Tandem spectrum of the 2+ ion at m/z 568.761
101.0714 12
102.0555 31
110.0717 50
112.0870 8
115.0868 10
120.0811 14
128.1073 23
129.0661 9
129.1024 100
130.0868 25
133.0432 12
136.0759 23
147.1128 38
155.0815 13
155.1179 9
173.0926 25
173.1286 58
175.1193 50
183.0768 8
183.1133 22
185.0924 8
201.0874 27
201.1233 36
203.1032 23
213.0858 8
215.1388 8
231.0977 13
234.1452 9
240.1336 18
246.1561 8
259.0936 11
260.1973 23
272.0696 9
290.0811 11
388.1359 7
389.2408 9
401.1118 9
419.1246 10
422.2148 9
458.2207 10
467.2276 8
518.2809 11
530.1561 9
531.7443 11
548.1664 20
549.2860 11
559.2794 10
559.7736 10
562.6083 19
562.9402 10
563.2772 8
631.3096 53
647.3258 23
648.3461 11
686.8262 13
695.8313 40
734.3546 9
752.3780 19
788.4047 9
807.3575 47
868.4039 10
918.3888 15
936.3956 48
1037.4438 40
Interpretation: VTEC(cam)EEEIK [very high]
Modified residues: carbamidomethylation on C4; Calculated mass: 1135.5067 Da; Explained intensity: 46%; Backbone bonds with an ion: 8 of 8; Protein match: Tropomyosin (DPMN_114642, A0A9D4QRY0); Location: 78-86
Annotation:
imm E: 102.0555
y1-H2O+: 129.1024
y1-NH3+: 130.0868
imm C(cam): 133.0432
y1+: 147.1128
a2+: 173.1286
b2-H2O+: 183.1133
b2+: 201.1233
y2+: 260.1973
int. EEE: 388.1359
y3+: 389.2408
int. EC(cam)E-H2O: 401.1118
int. EC(cam)E: 419.1246
y4+: 518.2809
int. EC(cam)EE: 548.1664
y5+: 647.3258
y6+: 807.3575
y7-H2O+: 918.3888
y7+: 936.3956
y8+: 1037.4438

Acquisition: The sample originates from Dreissena rostriformis bugensis. Recorded for this sample: material: digestive gland. The enzyme used for digestion was trypsin. Instrument | Q Exactive HF-X.